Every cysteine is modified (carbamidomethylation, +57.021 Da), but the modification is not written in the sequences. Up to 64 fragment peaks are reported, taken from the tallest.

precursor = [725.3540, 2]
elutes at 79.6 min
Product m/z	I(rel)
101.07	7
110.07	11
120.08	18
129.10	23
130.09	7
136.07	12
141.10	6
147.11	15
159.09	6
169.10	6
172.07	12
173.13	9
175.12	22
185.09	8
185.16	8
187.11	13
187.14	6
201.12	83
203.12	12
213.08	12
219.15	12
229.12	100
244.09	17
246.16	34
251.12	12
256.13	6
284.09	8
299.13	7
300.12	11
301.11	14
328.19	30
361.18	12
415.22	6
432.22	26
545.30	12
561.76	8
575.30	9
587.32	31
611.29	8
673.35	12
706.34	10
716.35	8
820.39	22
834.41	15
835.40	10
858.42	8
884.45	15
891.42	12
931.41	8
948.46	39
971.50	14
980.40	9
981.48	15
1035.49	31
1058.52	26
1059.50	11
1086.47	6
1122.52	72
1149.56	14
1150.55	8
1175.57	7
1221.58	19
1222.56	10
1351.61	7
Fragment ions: y1+ +R = 175.12; y2+ +A = 246.16; y3+ +D = 361.18; y4+ +A = 432.22; y5+ +I = 545.30; y7+ +M[Oxidation]Q = 820.39; y9+ +GA = 948.46; y10+ +S = 1035.49; y11+ +S = 1122.52; y11++ = 561.76; y12+ +V = 1221.58; y12++ = 611.29; b2+ +DI = 229.12; b3+ +V = 328.19; b4+ +S = 415.22; y9-CH4SO+ = 884.45; y11-CH4SO+ = 1058.52; a2+ = 201.12; precursor-H2O++ = 716.35; internal VS-H2O = 169.10; internal VS = 187.11; imm. Q = 101.07
Ranking:
1. DIVSSGAM[Oxidation]QIADAR (near certain)
Modified residues: oxidation on M8
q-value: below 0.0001
Precursor neutral mass: 1448.693 Da
Order taken from the database: D1-I2, G6-A7, M8-Q9

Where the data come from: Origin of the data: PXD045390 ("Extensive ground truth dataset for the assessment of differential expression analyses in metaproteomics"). Proteolytic enzyme: trypsin. Peptides were fragmented with HCD and the spectra were recorded on Orbitrap Exploris 480.